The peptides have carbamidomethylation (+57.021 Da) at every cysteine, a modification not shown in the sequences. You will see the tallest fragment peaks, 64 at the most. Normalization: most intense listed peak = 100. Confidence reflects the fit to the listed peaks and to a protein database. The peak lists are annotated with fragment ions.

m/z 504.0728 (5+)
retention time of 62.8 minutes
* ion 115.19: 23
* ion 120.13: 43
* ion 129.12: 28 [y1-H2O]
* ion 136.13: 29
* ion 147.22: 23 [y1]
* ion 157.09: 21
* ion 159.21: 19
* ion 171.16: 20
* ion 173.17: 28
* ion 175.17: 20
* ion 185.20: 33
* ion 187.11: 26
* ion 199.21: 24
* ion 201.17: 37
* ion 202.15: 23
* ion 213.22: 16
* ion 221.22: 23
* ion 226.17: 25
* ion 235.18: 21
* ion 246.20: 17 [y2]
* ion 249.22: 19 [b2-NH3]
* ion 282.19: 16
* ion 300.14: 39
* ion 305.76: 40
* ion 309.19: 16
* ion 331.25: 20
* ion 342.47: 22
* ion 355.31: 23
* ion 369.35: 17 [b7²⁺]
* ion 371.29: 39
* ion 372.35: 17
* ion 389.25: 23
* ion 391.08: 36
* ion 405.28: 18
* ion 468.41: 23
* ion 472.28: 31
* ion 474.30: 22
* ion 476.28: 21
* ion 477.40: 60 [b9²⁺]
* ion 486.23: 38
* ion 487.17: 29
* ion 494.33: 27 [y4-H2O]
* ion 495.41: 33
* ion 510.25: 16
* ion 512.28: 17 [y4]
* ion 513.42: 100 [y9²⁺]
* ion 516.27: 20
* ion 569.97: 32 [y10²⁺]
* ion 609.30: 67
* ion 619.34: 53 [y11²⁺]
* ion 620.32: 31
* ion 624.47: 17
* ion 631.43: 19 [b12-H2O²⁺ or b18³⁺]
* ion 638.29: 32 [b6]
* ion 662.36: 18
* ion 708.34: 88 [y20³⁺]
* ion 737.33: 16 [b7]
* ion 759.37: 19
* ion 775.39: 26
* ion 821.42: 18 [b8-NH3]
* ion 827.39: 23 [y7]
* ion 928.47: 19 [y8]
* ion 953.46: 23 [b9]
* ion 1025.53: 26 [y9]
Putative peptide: KHESGVVTDPQTVLPTTTLHEVK - high, 99%
Chemical formula: C110H182N30O37
Calculated monoisotopic mass: 2515.3282 Da
Matched intensity: 36%
Order taken from the database: K1-E3, S4-V6, T8-D9, P10-T12, T17-L19, H20-E21

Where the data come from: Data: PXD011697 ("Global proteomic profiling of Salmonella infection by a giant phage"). The sample under study is from Salmonella phage SPN3US. Recorded for this sample: material: cells; medium: M9CA medium with glucose. Proteins were proteolysed with trypsin. Measured on Orbitrap Fusion Lumos. The fragment scans are low resolution (about ±0.5 m/z).